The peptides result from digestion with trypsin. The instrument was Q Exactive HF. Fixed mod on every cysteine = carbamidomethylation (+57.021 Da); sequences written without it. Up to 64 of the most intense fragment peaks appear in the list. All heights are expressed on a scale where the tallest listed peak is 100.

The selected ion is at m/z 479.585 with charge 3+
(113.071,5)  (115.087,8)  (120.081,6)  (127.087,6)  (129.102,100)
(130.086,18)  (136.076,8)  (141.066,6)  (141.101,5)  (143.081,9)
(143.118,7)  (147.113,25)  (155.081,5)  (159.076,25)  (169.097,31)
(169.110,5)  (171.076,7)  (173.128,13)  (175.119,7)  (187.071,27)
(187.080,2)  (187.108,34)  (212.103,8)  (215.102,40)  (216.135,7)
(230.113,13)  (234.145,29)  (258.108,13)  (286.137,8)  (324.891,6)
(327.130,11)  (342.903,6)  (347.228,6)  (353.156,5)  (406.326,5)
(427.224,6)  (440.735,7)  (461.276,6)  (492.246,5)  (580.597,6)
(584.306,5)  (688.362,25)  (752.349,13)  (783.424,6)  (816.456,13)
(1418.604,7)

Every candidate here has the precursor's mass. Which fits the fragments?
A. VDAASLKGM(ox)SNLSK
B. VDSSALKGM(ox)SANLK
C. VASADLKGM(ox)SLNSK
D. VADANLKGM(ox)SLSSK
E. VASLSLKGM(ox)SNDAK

A, VDAASLKGM(ox)SNLSK. Matching the b and y ions to the spectrum gives 8 for A, 2 for B, 5 for C, 5 for D and 1 for E.

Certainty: 0.99
Fragment matches: y(1)-H2O = 129.10, y(1)-NH3 = 130.09, y(1) = 147.11, a(2) = 187.11, int AAS-H2O = 212.10, b(2) = 215.10, y(2)-H2O = 216.14, int AAS = 230.11, y(2) = 234.15, int DAA = 258.11, b(3) = 286.14, y(3) = 347.23, y(8)(2+) = 440.74, y(4) = 461.28, y(7)-CH4SO = 688.36, y(7) = 752.35, y(8)-CH4SO = 816.46